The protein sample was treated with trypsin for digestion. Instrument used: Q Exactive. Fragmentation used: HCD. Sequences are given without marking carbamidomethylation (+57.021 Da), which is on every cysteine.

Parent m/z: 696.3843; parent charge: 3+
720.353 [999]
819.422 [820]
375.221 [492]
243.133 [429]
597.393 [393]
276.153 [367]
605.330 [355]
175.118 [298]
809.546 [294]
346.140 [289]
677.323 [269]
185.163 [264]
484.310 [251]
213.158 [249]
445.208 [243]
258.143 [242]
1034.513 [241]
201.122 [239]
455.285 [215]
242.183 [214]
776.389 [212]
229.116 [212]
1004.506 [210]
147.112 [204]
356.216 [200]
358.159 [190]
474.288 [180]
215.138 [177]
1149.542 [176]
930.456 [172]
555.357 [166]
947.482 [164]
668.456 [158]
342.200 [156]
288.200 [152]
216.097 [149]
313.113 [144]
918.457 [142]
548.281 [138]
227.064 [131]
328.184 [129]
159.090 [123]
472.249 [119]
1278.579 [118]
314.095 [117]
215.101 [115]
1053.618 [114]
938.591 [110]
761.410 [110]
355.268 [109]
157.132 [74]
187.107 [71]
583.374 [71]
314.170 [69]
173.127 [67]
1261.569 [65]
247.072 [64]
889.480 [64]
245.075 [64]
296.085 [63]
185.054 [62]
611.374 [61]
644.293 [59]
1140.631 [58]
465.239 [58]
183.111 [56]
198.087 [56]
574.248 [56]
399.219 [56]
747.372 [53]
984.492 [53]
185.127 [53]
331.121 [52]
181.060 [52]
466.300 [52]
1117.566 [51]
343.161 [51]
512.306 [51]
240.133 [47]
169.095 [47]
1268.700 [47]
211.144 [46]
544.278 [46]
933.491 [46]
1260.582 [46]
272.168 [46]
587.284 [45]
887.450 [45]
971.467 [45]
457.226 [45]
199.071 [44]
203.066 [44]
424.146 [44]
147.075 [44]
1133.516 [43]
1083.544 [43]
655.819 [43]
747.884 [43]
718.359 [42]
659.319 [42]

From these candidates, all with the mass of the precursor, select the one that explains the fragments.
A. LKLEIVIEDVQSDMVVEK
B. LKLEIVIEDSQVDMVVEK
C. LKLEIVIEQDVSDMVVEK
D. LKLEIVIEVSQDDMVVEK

B.

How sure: 0.99
Interpreted peaks:
y1 147.112
y2 276.153
y3 375.221
y4 474.288
y5 605.330
y6 720.353
y7 819.422
y8 947.482
y9 1034.513
y10 1149.542
y11 1278.579
b2 242.183
b3 355.268
b4 484.310
b5 597.393
b7 809.546
b8 938.591
b9 1053.618
b11 1268.700
y2-H2O 258.143
y8-NH3 930.456
y8-H2O^2 465.239
b4-H2O 466.300
int. DS-H2O 185.054
int. IV-CO 185.163
int. VD-CO 187.107
int. SQ-H2O 198.087
int. VE-CO 201.122
int. DS 203.066
int. IV 213.158
int. VD 215.101
int. LE-CO 215.138
int. SQ 216.097
int. ED-H2O 227.064
int. VE 229.116
int. LE 243.133
int. ED 245.075
int. DM 247.072
int. DSQ-H2O 313.113
int. VVE 328.184
int. DSQ 331.121
int. EIV 342.200
int. QVD 343.161
int. VDM 346.140
int. LEI 356.216
int. IED 358.159
int. VDMV 445.208
int. LEIV 455.285
int. VIED 457.226